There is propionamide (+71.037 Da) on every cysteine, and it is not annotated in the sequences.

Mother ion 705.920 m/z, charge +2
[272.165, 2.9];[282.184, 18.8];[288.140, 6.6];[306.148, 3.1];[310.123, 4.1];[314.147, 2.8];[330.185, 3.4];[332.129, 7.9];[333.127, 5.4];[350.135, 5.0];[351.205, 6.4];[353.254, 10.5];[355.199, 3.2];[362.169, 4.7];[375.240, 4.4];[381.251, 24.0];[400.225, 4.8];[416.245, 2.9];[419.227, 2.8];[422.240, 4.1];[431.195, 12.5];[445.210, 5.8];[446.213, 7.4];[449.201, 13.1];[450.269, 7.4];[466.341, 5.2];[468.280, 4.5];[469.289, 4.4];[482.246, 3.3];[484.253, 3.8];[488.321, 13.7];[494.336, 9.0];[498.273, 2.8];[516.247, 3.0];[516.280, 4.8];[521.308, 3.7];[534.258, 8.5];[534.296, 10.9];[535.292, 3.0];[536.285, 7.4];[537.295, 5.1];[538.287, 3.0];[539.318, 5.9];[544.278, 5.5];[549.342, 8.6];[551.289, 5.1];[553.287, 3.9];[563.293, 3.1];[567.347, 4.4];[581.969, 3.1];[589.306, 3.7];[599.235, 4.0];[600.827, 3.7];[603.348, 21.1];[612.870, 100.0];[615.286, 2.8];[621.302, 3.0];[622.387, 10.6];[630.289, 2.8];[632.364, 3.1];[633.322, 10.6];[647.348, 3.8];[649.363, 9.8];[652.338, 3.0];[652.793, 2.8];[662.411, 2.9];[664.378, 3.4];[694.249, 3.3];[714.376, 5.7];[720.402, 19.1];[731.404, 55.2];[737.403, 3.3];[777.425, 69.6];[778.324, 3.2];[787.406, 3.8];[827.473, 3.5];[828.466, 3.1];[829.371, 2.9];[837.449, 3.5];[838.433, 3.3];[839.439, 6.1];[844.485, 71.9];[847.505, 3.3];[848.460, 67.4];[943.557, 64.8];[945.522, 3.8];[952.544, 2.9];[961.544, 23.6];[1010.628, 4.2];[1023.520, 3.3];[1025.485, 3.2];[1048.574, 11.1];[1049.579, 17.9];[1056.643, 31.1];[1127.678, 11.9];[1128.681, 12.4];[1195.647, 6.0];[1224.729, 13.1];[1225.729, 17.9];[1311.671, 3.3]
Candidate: SVPAIVLQDLSLR (99%)
Molecular formula: C63H111N17O19
Calculated mass: 1409.8242 Da
Intensity explained: 48%
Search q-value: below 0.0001
Protein: Synaptotagmin-12 (SYT12, Q8IV01)
Protein positions: 357-369
Termini: one end was not made by the enzyme
Order not shown by the fragments: S11-R13
Assignments: {"y3": 375.240, "y4": 488.321, "y5": 603.348, "y6": 731.404, "y7": 844.485, "y8": 943.557, "y9": 1056.643, "y10": 1127.678, "y11": 1224.729, "y11²⁺": 612.870, "y12²⁺": 662.411, "b4": 355.199, "b5": 468.280, "b6": 567.347, "y6-NH3": 714.376, "y7-NH3": 827.473, "b5-H2O": 450.269, "b6-H2O": 549.342, "int PAI": 282.184, "int VPAI": 381.251, "int PAIVL": 494.336, "y10 13C": 1128.681, "y11 13C": 1225.729}

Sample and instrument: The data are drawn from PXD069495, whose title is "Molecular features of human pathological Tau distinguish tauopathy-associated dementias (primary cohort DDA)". The sample is from Homo sapiens. The sample: material: cerebral cortex; clinical group: chronic traumatic encephalopathy; extract: sarkosyl-insoluble fraction. Proteolytic enzyme: trypsin. Note that the instrument was timsTOF Pro.